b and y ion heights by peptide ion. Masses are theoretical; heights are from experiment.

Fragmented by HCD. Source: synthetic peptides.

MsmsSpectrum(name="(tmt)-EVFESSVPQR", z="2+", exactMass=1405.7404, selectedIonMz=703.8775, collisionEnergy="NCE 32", ms2={
    175.12: (53, "y1"),
    303.18: (3, "y2"),
    359.21: (72, "b1"),
    400.23: (47, "y3"),
    458.28: (46, "b2"),
    499.30: (10, "y4"),
    586.33: (10, "y5"),
    605.35: (31, "b3"),
    673.36: (69, "y6"),
    734.39: (59, "b4"),
    802.41: (29, "y7"),
    821.42: (34, "b5"),
    908.46: (100, "b6"),
    949.47: (73, "y8"),
    1007.52: (79, "b7"),
    1048.54: (80, "y9"),
    1232.64: (21, "b9")
})

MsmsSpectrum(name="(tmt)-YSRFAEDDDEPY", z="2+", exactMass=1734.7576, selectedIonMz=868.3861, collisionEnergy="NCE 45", ms2={
    182.08: (18, "y1"),
    279.13: (100, "y2"),
    393.23: (56, "b1"),
    480.27: (28, "b2"),
    492.26: (13, "b6^2+"),
    549.77: (26, "b7^2+"),
    607.29: (23, "b8^2+"),
    636.37: (12, "b3"),
    664.80: (15, "b9^2+"),
    783.44: (4, "b4"),
    983.51: (5, "b6"),
    1098.54: (17, "b7"),
    1213.57: (13, "b8"),
    1328.60: (7, "b9")
})

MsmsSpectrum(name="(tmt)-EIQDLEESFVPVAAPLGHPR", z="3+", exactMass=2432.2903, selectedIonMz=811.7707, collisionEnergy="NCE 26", ms2={
    272.17: (3, "y2"),
    338.70: (3, "y6^2+"),
    409.74: (2, "y8^2+"),
    466.25: (1, "y4"),
    472.30: (1, "b2"),
    507.80: (43, "y10^2+"),
    557.33: (6, "y11^2+"),
    600.36: (3, "b3"),
    676.39: (20, "y6"),
    715.38: (8, "b4"),
    747.43: (9, "y7"),
    818.46: (12, "y8"),
    828.47: (17, "b5"),
    917.53: (4, "y9"),
    957.51: (10, "b6"),
    1014.58: (100, "y10"),
    1081.57: (1, "b18^2+"),
    1086.55: (5, "b7"),
    1113.65: (6, "y11"),
    1173.58: (8, "b8"),
    1260.72: (1, "y12"),
    1320.65: (10, "b9"),
    1419.72: (19, "b10")
})

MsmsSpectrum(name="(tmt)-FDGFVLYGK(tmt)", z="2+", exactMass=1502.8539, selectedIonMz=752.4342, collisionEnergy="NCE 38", ms2={
    376.28: (37, "y1"),
    377.24: (40, "b1"),
    433.30: (87, "y2"),
    492.27: (100, "b2"),
    549.29: (26, "b3"),
    596.36: (59, "y3"),
    696.36: (62, "b4"),
    709.44: (44, "y4"),
    795.42: (54, "b5"),
    808.51: (17, "y5"),
    908.51: (34, "b6"),
    955.58: (5, "y6"),
    1012.60: (23, "y7"),
    1071.57: (10, "b7"),
    1127.63: (6, "y8")
})

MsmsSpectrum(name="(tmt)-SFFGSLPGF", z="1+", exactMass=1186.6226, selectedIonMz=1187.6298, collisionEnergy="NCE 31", ms2={
    317.20: (9, "b1"),
    320.16: (10, "y3"),
    433.24: (2, "y4"),
    464.27: (16, "b2"),
    611.34: (16, "b3"),
    668.36: (21, "b4"),
    755.39: (100, "b5"),
    868.48: (72, "b6"),
    965.53: (3, "b7"),
    1022.55: (6, "b8")
})

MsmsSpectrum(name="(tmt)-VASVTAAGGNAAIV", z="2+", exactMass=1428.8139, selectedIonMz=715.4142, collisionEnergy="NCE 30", ms2={
    231.17: (44, "y2"),
    400.28: (11, "b2"),
    586.38: (44, "b4"),
    672.37: (11, "y8"),
    687.42: (56, "b5"),
    758.46: (89, "b6"),
    829.50: (100, "b7"),
    886.52: (33, "b8"),
    943.54: (44, "b9"),
    1057.58: (22, "b10"),
    1128.62: (22, "b11"),
    1199.66: (56, "b12")
})